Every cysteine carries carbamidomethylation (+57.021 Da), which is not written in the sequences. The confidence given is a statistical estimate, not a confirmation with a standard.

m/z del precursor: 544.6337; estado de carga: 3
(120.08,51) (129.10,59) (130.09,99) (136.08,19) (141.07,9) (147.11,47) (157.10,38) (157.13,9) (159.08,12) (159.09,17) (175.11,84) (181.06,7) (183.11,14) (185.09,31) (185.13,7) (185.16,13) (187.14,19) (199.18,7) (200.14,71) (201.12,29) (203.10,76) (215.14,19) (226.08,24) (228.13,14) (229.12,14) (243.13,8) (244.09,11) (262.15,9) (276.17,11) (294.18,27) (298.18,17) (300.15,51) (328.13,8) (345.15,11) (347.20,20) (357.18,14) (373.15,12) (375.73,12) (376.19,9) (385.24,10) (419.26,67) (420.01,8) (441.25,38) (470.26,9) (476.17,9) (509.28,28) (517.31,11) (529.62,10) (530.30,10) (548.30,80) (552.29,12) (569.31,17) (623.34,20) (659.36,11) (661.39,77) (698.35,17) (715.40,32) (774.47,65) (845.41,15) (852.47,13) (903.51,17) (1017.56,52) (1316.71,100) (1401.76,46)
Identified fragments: y1 +K at 147.11, y4 +GSK at 419.26, y5 +E at 548.30, y6 +I at 661.39, y7 +L at 774.47, y8 +E at 903.51, y9 +N at 1017.56, y9^2 at 509.28, y11^2 +N(+0.98)I at 623.34, y12 +A at 1316.71, y13^2 +I at 715.40, b2 +TT at 203.10, y1-H2O at 129.10, y1-NH3 at 130.09, b2-H2O at 185.09, b3-H2O at 298.18, a2 at 175.11, internal IA-CO at 157.13, internal IA at 185.13, internal TI-CO at 187.14, internal IN-CO at 200.14, internal N(+0.98)I-CO at 201.12, internal TI at 215.14, internal NE-H2O at 226.08, internal IN at 228.13, internal N(+0.98)I at 229.12, internal EL at 243.13, internal NE at 244.09, internal IAN(+0.98) at 300.15, internal INE at 357.18, internal INEL at 470.26
Peptide: TTIAN(+0.98)INELIEGSKK
How sure: firm, 98%
Modified residues: deamidation on N5
Monoisotopic mass: 1630.8778 Da
Backbone bonds with an ion: 10 of 14
Protein's organism: Plasmodium falciparum
Measured neutral mass: 1630.879 Da
Order not fixed by the main ion series: N5-I6, G12-K14

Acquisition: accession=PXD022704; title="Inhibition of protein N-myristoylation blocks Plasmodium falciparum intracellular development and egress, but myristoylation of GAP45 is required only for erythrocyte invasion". Sample from Plasmodium falciparum 3D7. Conditions of this sample: strain: 3D7; material: schizont-stage parasites (saponin-lysed infected erythrocytes); treatment: vehicle (DMSO); time: 11 hours labelling, 34 to 45 hours post-invasion; medium: RPMI 1640 with Albumax II; extract: YnMyr-labelled proteins, neutravidin enriched. Digestion was done with trypsin. Recorded on Q Exactive.